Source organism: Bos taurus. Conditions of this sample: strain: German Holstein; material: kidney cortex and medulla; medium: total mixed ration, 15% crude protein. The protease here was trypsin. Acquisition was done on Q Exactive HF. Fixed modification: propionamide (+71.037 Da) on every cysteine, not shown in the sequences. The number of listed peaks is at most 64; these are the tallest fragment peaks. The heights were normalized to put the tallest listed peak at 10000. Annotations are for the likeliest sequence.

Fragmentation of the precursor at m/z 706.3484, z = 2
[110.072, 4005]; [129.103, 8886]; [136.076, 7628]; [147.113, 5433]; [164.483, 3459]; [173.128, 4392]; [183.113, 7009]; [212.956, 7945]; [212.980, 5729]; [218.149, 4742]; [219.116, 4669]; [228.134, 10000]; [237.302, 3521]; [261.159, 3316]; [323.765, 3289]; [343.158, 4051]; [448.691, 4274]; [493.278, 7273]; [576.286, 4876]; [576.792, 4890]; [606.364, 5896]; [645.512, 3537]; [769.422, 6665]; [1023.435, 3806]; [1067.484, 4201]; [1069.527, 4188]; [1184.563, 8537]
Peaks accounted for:
- 147.113: y1 +K
- 218.149: y2 +A
- 493.278: y4 +FQ
- 606.364: y5 +L
- 769.422: y6 +Y
- 1069.527: y9 +GNE
- 1184.563: y10 +D
- 228.134: b2 +LN
- 343.158: b3 +D
- 129.103: y1-18
- 261.159: internal LF
- 136.076: imm(Y)
Assignment: LNDGNEYLFQAK [99%]
Mods: none; Chemical formula: C63H94N16O21; Explained intensity: 52%; Bond coverage: 7 of 11; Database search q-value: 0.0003; Protein match: Spectrin beta chain (SPTBN1, A0A3Q1MXU7); Location: 2278-2289; Organism: Bos taurus; Residues the ladder does not order: L1-N2, G4-E6, F9-Q10